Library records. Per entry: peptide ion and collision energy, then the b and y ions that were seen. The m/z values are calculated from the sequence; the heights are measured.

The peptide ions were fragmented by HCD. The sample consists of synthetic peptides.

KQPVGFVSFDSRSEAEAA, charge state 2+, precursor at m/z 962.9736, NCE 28
1668.786 ... 120 [y16]
1472.665 ... 160 [y14]
1268.575 ... 250 [y12]
1169.507 ... 410 [y11]
1105.568 ... 140 [b10]
1082.475 ... 130 [y10]
935.406 ... 120 [y9]
918.450 ... 490 [b17 2+]
898.926 ... 210 [y17 2+]
882.931 ... 170 [b16 2+]
834.897 ... 1000 [y16 2+]
820.380 ... 590 [y8]
818.410 ... 80 [b15 2+]
756.440 ... 80 [b7]
510.303 ... 60 [b5]
453.282 ... 80 [b4]
257.161 ... 340 [b2]

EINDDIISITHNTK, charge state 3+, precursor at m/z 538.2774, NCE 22
913.510 ... 30 [y8]
800.426 ... 70 [y7]
742.391 ... 20 [y13 2+]
713.394 ... 20 [y6]
700.315 ... 10 [b6]
685.849 ... 1000 [y12 2+]
628.828 ... 410 [y11 2+]
600.310 ... 40 [y5]
571.314 ... 250 [y10 2+]
513.801 ... 140 [y9 2+]
499.262 ... 20 [y4]
457.259 ... 250 [y8 2+]
400.717 ... 170 [y7 2+]
357.201 ... 20 [y6 2+]
300.659 ... 10 [y5 2+]
243.134 ... 40 [b2]

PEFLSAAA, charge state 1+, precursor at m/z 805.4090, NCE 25
716.361 ... 1000 [b7]
645.324 ... 600 [b6]
579.314 ... 120 [y6]
574.287 ... 320 [b5]
487.255 ... 380 [b4]
432.245 ... 60 [y5]
374.171 ... 330 [b3]
227.103 ... 180 [b2]
161.092 ... 20 [y2]

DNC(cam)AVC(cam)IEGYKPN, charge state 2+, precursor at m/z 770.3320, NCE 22
1310.550 ... 120 [b11]
1182.455 ... 250 [b10]
1150.556 ... 210 [y10]
1079.519 ... 340 [y9]
1019.392 ... 50 [b9]
980.451 ... 1000 [y8]
962.371 ... 150 [b8]
833.328 ... 140 [b7]
820.420 ... 220 [y7]
720.244 ... 110 [b6]
707.336 ... 430 [y6]
655.797 ... 270 [y11 2+]
578.293 ... 450 [y5]
560.213 ... 470 [b5]
540.263 ... 20 [y9 2+]
521.272 ... 70 [y4]
490.729 ... 10 [y8 2+]
461.145 ... 450 [b4]
390.108 ... 250 [b3]
358.208 ... 640 [y3]
230.114 ... 990 [y2]
230.077 ... 60 [b2]
133.061 ... 20 [y1]

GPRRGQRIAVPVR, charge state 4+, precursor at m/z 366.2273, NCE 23
654.430 ... 30 [y6]
546.331 ... 20 [b10 2+]
541.346 ... 50 [y5]
498.309 ... 100 [y9 2+]
470.309 ... 50 [y4]
469.798 ... 20 [y8 2+]
468.960 ... 20 [y12 3+]
436.609 ... 40 [y11 3+]
429.930 ... 570 [b12 3+]
404.736 ... 40 [b7 2+]
396.907 ... 350 [b11 3+]
384.576 ... 50 [y10 3+]
371.240 ... 1000 [y3]
364.556 ... 310 [b10 3+]
331.534 ... 120 [b9 3+]
326.686 ... 10 [b6 2+]
274.187 ... 80 [y2]
270.160 ... 150 [b7 3+]
262.656 ... 10 [b5 2+]
235.658 ... 10 [y4 2+]
234.146 ... 70 [b4 2+]
186.124 ... 290 [y3 2+]
175.119 ... 300 [y1]

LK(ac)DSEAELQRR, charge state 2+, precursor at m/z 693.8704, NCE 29
1212.622 ... 80 [b10]
1103.544 ... 60 [y9]
988.517 ... 20 [y8]
928.462 ... 20 [b8]
815.378 ... 30 [b7]
772.442 ... 60 [y6]
686.336 ... 20 [b6]
637.328 ... 90 [y10 2+]
615.298 ... 20 [b5]
572.363 ... 80 [y4]
552.276 ... 120 [y9 2+]
494.762 ... 1000 [y8 2+]
486.256 ... 30 [b4]
459.279 ... 10 [y3]
451.246 ... 10 [y7 2+]
399.224 ... 70 [b3]
386.725 ... 120 [y6 2+]
284.197 ... 150 [b2]
175.119 ... 140 [y1]

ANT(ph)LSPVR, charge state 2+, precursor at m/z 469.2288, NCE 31
571.356 ... 320 [y5]
458.272 ... 1000 [y4]
371.240 ... 410 [y3]
367.101 ... 100 [b3]
274.187 ... 20 [y2]
186.087 ... 180 [b2]
175.119 ... 120 [y1]

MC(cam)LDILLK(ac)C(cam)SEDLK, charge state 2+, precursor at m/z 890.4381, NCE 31
1488.798 ... 320 [y12]
1375.714 ... 430 [y11]
1260.687 ... 280 [y10]
1147.603 ... 970 [y9]
1034.519 ... 890 [y8]
1029.547 ... 10 [b8]
921.435 ... 840 [y7]
859.442 ... 20 [b7]
751.329 ... 630 [y6]
746.358 ... 140 [b6]
633.273 ... 200 [b5]
591.298 ... 270 [y5]
520.189 ... 670 [b4]
504.266 ... 80 [y4]
405.162 ... 220 [b3]
375.224 ... 140 [y3]
292.078 ... 1000 [b2]
260.197 ... 160 [y2]
147.113 ... 110 [y1]